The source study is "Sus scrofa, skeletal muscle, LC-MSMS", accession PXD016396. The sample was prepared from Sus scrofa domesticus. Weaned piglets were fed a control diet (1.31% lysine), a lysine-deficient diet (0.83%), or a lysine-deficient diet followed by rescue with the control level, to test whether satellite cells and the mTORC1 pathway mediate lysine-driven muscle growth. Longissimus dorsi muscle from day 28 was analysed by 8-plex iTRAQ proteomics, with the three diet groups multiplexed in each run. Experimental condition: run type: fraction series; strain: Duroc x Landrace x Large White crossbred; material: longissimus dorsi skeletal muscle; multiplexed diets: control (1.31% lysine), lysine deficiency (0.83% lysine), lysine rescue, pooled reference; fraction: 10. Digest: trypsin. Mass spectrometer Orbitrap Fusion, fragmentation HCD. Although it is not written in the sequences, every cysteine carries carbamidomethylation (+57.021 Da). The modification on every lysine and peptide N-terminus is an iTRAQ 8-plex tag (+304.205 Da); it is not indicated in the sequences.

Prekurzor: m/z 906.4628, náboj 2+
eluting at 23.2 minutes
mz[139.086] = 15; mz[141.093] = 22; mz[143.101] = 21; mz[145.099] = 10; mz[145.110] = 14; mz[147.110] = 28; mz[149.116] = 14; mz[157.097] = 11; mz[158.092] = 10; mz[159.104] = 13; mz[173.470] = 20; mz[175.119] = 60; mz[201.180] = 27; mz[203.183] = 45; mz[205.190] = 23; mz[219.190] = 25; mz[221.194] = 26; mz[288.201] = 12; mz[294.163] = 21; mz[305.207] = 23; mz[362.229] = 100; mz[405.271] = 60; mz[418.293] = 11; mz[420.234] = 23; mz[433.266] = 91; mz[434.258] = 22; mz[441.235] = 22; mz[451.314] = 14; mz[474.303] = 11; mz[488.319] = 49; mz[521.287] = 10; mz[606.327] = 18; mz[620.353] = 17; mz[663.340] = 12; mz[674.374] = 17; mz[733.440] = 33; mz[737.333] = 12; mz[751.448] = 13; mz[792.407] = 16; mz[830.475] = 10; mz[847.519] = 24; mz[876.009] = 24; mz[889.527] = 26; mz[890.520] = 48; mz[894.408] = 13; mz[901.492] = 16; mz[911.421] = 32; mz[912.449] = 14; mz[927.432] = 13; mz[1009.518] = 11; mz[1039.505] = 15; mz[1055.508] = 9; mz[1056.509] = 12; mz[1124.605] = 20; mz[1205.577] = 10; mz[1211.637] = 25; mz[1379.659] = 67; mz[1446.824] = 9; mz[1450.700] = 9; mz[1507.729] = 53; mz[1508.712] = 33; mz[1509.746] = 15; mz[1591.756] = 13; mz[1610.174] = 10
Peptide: GAP(+15.99)GAVGAPGPAGANGDR
Probability: 40%
Other possibilities: n/a
Precursor neutral mass: 1810.911 Da
Interpreted peaks:
* 175.119 = y1
* 911.421 = y10
* 1039.505 = y12
* 1379.659 = y16
* 1450.700 = y17
* 362.229 = b1
* 433.266 = b2
* 674.374 = b5
* 830.475 = b7
* 901.492 = b8
* 158.092 = y1-NH3
* 894.408 = y10-NH3
* 405.271 = a2